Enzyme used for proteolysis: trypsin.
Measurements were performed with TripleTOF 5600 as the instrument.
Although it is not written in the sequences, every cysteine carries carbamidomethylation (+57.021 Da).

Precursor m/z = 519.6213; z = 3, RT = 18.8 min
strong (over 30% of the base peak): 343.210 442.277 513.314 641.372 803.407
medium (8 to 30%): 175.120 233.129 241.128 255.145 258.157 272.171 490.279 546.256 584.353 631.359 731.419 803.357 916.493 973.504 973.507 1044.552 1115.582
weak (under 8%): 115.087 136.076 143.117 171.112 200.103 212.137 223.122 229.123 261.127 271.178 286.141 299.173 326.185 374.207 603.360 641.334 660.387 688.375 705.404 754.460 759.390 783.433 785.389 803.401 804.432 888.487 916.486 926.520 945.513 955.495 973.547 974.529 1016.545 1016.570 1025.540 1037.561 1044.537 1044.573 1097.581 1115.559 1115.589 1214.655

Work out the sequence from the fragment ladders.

Precursor neutral mass is 1555.842 Da (m/z 519.6213, charge state 3+).

y series, C-terminal residue first, counted from water plus a proton (19.018):
y1 175.120: +156.102 = R
y2 272.171: +97.051 = P
y3 343.210: +71.039 = A
y4 442.277: +99.067 = V
y5 513.314: +71.037 = A
y6 584.353: +71.039 = A
y7 641.372: +57.019 = G
y8 754.460: +113.088 = L/I
y10 926.520: +172.060 = tentatively D + G, order unknown
Delta mass, final y ion to intact peptide (MH+): 630.33 = a gap (residues unknown)

Series: b; read from: N-terminus; start: a proton (1.007):
b2 258.157: +257.150 = tentatively E + K, or R + T, order unknown
b? 631.359: +373.202 = a gap (residues unknown)
b? 688.375: +57.016 = G
b? 803.407: +115.032 = D
b? 916.486: +113.079 = L/I
b? 973.507: +57.021 = G
b? 1044.552: +71.045 = A
b? 1115.582: +71.030 = A
b? 1214.655: +99.073 = V
Remainder from the last b ion to MH+ minus water: 324.18 = a gap (residues unknown)

Reading, N- to C-terminus: [257.150 Da][373.202 Da]GDLGAAVAPR (unresolved stretches are given as masses). L stands for leucine or isoleucine, which have the same mass.

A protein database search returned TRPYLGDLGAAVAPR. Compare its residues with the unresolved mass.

- TR: calculated 257.149, observed 257.150
- PYL: calculated 373.200, observed 373.202
Total: 1555.847 Da calculated, 1555.842 Da from the precursor.

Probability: 0.99
Peak identities: 136.076 imm(Y), 143.117 internal LG-CO, 171.112 internal LG, 175.120 y1, 200.103 internal GAA, 229.123 internal DL, 233.129 internal PY-CO, 241.128 b2-NH3, 255.145 y2-NH3, 258.157 b2, 261.127 internal PY, 272.171 y2, 286.141 internal LGD, 299.173 internal GAAV, 326.185 y3-NH3, 343.210 y3, 374.207 internal PYL, 442.277 y4, 513.314 y5, 546.256 internal PYLGD, 584.353 y6, 603.360 a5, 631.359 b5, 641.372 y7, 660.387 a6, 688.375 b6, 754.460 y8, 785.389 b7-H2O, 803.407 b7, 888.487 a8, 916.486 b8, 926.520 y10, 945.513 a9, 955.495 b9-H2O, 973.507 b9, 1016.545 a10, 1044.552 b10, 1097.581 b11-H2O, 1115.582 b11, 1214.655 b12